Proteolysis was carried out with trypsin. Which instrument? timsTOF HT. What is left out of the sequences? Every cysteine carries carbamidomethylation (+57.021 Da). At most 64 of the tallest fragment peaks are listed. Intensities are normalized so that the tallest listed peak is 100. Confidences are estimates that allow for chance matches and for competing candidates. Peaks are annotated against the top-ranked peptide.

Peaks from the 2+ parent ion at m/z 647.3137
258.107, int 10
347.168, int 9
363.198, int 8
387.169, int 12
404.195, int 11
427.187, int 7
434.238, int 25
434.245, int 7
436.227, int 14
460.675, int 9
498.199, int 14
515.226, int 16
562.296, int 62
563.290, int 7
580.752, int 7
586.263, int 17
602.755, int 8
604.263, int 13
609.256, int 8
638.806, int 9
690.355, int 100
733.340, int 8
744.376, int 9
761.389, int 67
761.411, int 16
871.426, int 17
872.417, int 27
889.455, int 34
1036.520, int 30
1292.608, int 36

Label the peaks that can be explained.
y3 +STR 363.198, y4 +A 434.238, y6 +GA 562.296, y7 +Q 690.355, y8 +A 761.389, y9 +Q 889.455, y10 +F 1036.520, b2 +EQ 258.107, b5 +FQA 604.263, y8-NH3 744.376, y9-H2O 871.426, y9-NH3 872.417, y9-H2O++ 436.227, b3-H2O 387.169, b4-H2O 515.226, b5-H2O 586.263, parent-NH3++ 638.806, int(QFQ) 404.195

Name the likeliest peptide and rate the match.
EQFQAQGAASTR
ID confidence: very high, 99%

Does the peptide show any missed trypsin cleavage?
Zero missed sites.

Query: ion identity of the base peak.
mz=690.355; ion=y7; description=the last 7 residues (QGAASTR), charge 1+

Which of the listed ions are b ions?
b2 and b5.

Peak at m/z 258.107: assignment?
At m/z 258.107: b2, corresponding to the first 2 residues (EQ), charge 1+.